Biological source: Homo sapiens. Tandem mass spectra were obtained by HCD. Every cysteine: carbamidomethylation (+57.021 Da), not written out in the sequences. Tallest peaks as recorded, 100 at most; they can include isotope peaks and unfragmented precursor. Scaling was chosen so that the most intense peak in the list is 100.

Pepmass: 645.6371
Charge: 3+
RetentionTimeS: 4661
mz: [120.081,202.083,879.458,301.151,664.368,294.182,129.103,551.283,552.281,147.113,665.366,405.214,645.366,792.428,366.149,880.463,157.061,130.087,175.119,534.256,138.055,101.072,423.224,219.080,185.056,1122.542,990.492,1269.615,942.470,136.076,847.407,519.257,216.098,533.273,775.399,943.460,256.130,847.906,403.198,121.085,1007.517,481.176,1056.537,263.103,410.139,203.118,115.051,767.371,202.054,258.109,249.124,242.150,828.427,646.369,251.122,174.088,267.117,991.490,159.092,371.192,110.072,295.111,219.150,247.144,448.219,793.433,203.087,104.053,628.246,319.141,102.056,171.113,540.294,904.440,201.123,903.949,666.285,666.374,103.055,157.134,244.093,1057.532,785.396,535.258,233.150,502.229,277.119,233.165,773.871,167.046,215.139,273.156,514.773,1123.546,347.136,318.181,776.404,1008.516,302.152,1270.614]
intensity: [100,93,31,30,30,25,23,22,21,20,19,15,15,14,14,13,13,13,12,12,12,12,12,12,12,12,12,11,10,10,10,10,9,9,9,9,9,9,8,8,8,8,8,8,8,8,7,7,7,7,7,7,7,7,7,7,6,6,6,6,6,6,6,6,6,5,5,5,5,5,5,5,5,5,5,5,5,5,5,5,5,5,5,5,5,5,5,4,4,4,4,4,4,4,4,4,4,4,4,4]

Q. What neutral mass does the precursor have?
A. 1933.889 Da. Working: subtract the proton mass 1.00728 from the m/z, then multiply by 3.

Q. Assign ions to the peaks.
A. y1 at 147.113, y2 at 294.182, y3 at 423.224, y4 at 551.283, y5 at 664.368, y6 at 792.428, y7 at 879.458, y8 at 1007.517, y9 at 1122.542, y10 at 1269.615, b2 at 202.083, b3 at 301.151, b4 at 448.219, y1-H2O at 129.103, y1-NH3 at 130.087, y3-H2O at 405.214, y4-H2O at 533.273, y4-NH3 at 534.256, y6-NH3 at 775.399, y8-NH3 at 990.492, b2-NH3 at 185.056, a2 at 174.088, a3 at 273.156, internal QS at 216.098, internal SM at 219.080, internal VF-CO at 219.150, internal QI at 242.150, internal DQ at 244.093, internal VF at 247.144, internal EF-CO at 249.124, internal QE at 258.109, internal FD at 263.103, internal EF at 277.119, internal FSM at 366.149, internal IQE at 371.192, internal SMFD at 481.176, imm(Q) at 101.072, imm(E) at 102.056, imm(M) at 104.053, imm(F) at 120.081, imm(F) M+1 at 121.085, b2 M+1 at 203.087, b3 M+1 at 302.152, y4-NH3 M+1 at 535.258, y5 M+1 at 665.366, y5 M+2 at 666.374, y6-NH3 M+1 at 776.404, y6 M+1 at 793.433, y7 M+1 at 880.463, y8-NH3 M+1 at 991.490, y8 M+1 at 1008.516, y9 M+1 at 1123.546, y10 M+1 at 1270.614

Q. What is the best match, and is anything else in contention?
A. SNVFSMFDQSQIQEFK, 99%

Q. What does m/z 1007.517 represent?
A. At m/z 1007.517: y8, corresponding to the last 8 residues (QSQIQEFK), charge 1+.